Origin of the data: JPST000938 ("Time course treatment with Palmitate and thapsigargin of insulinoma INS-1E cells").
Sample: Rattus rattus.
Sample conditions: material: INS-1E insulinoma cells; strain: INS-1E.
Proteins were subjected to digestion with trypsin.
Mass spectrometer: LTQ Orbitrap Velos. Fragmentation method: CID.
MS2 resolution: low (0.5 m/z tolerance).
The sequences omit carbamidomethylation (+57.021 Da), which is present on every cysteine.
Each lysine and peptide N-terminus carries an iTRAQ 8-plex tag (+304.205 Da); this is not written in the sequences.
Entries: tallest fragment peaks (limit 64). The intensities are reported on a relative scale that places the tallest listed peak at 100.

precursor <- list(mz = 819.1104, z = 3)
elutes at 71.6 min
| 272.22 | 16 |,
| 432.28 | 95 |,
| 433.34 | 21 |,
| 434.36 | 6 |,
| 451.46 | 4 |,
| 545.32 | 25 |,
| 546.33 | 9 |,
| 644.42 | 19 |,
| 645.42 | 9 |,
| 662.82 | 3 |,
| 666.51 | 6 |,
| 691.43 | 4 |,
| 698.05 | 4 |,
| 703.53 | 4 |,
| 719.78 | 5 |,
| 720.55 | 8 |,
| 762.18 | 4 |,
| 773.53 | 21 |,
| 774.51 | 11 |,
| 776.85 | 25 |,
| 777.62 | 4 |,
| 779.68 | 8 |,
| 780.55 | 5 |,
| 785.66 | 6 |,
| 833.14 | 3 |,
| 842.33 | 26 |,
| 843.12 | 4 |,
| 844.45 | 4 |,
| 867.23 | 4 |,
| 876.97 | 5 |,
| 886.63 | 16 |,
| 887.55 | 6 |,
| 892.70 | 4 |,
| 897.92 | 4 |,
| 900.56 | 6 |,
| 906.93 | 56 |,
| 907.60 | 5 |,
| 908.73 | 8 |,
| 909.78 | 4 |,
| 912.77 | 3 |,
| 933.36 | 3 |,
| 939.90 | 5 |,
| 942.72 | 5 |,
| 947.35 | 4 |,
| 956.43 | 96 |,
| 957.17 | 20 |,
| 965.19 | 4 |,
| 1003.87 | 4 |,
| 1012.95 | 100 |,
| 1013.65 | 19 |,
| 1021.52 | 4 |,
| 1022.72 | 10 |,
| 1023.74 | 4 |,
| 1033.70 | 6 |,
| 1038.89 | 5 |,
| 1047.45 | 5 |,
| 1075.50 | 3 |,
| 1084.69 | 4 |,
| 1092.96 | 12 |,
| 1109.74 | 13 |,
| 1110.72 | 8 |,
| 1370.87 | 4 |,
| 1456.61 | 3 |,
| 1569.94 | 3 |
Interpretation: TFLLENSPYSLLEVLCPR
Chance of being right: 0.99
Chemical formula: C105[13C]7H179N26[15N]O32S
Monoisotopic mass: 2454.3135 Da
Precursor error: -1.7 ppm
Explained intensity: 74%
Bonds covered: 11 of 17
Matched peaks: 272.22 = y2, 432.28 = y3, 545.32 = y4, 644.42 = y5, 773.53 = y6, 886.63 = y7, 666.51 = b3, 779.68 = b4, 908.73 = b5, 1022.72 = b6, 1109.74 = b7, 1569.94 = b11, 785.66 = b11(2+), 842.33 = b12(2+), 906.93 = b13(2+), 956.43 = b14(2+), 1012.95 = b15(2+), 1092.96 = b16(2+), 833.14 = b12-H2O(2+), 1003.87 = b15-H2O(2+), 433.34 = y3 13C, 546.33 = y4 13C, 645.42 = y5 13C, 780.55 = b4 13C, 887.55 = y7 13C, 909.78 = b5 13C, 1023.74 = b6 13C, 1110.72 = b7 13C